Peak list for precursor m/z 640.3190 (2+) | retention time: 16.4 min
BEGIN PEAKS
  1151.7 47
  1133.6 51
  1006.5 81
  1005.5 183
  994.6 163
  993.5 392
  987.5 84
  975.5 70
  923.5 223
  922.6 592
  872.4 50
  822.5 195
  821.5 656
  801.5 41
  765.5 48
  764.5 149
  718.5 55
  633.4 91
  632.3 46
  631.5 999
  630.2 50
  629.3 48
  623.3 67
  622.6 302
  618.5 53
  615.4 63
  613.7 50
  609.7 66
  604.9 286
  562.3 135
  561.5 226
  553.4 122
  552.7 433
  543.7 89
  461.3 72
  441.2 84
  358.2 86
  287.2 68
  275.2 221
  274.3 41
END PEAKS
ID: ASQATGMATADKK (0.99)
Modified residues: none
Molecular formula: C51H90N16O20S
Calculated monoisotopic mass: 1278.6238 Da
Precursor error: -0.3 ppm
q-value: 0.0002
Protein: Trehalose monomycolate exporter MmpL3 (mmpL3, P9WJV5)
Order taken from the database: A10-D11
Identified fragments:
  275.2 y2
  461.3 y4
  562.3 y5
  633.4 y6
  764.5 y7
  821.5 y8
  922.6 y9
  993.5 y10
  561.5 y11++
  604.9 y12++
  287.2 b3
  358.2 b4
  718.5 b8
  1005.5 b11
  1133.6 b12
  615.4 y6-H2O
  975.5 y10-H2O
  441.2 b5-H2O
  629.3 b7-H2O
  630.2 b7-NH3
  801.5 b9-H2O
  872.4 b10-H2O
  987.5 b11-H2O
  631.5 parent-H2O++
  765.5 y7 isotope
  822.5 y8 isotope
  923.5 y9 isotope
  994.6 y10 isotope
  1006.5 b11 isotope

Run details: Source species: Mycobacterium tuberculosis variant bovis BCG. The peptides result from digestion with trypsin. The instrument in this experiment was LTQ Orbitrap Velos Pro. Low-resolution MS/MS; allow 0.5 m/z on fragment masses.